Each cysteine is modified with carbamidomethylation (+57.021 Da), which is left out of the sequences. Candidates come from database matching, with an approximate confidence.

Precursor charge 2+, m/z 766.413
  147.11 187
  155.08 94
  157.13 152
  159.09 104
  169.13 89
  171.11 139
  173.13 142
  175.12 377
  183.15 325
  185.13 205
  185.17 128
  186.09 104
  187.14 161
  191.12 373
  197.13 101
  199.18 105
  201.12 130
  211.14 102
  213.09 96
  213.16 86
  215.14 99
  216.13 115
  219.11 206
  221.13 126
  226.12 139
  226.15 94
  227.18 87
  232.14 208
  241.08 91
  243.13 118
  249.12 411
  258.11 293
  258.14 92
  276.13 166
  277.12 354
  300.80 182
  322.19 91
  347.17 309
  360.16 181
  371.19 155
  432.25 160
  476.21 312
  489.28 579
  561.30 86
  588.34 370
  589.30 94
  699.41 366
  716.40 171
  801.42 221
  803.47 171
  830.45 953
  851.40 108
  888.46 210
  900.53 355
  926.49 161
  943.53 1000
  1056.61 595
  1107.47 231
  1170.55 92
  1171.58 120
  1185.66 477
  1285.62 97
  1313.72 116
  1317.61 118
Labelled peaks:
- 175.12: y(1) +R
- 232.14: y(2) +G
- 432.25: y(4) +SL
- 489.28: y(5) +G
- 588.34: y(6) +V
- 830.45: y(8) +NQ
- 943.53: y(9) +L
- 1056.61: y(10) +L
- 1185.66: y(11) +E
- 1313.72: y(12) +Q
- 219.11: b(2) +AF
- 347.17: b(3) +Q
- 476.21: b(4) +E
- 589.30: b(5) +L
- 191.12: a(2)
- 561.30: a(5)
- 171.11: internal-LG
- 173.13: internal-SL-CO
- 199.18: internal-LL-CO
- 201.12: internal-SL
- 215.14: internal-EL-CO
- 227.18: internal-LL
- 243.13: internal-EL
- 258.11: internal-QE
- 258.14: internal-GSL
- 276.13: internal-FQ
- 371.19: internal-QEL
Likeliest peptide: AFQELLNQVGSLGR - very strong, 99%
PTMs: none
Calculated monoisotopic mass: 1530.8154 Da
Explained intensity: 56%
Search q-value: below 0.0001
Organism: Rattus norvegicus
Order not fixed by the main ion series: A1-F2, N7-Q8, S11-L12

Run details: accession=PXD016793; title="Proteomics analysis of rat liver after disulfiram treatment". Species: Rattus norvegicus. The sample: strain: Sprague-Dawley; material: liver; treatment: none (standard diet alone); dose: 0 mg/kg body weight; medium: standard diet; time: 12 weeks. The digesting enzyme was trypsin. Run on Q Exactive, fragmented with HCD.